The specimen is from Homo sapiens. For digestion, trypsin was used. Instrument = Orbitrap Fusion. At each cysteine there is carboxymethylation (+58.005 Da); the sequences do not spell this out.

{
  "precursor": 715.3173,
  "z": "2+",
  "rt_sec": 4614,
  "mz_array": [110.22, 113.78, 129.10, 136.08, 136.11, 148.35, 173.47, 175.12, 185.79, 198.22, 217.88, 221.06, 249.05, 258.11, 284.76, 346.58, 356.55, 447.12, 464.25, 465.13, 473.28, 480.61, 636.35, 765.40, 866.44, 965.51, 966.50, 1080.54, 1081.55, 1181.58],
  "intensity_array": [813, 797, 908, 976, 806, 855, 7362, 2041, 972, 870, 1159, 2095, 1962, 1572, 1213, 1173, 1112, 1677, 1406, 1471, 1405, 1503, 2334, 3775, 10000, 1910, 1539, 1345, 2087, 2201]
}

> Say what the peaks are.
y1 (175.12) | y4 (473.28) | y5 (636.35) | y6 (765.40) | y7 (866.44) | y8 (965.51) | y9 (1080.54) | y10 (1181.58) | b2 (249.05) | b4 (465.13) | b4-H2O (447.12) | a2 (221.06) | immonium Y (136.08)

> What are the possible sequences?
SCTDVTEYAVQR [99%]

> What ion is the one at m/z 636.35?
m/z 636.35: y5, the last 5 residues (YAVQR), charge 1+.

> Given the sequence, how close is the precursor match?
Against the calculated m/z of 715.3168, the error is +0.7 ppm.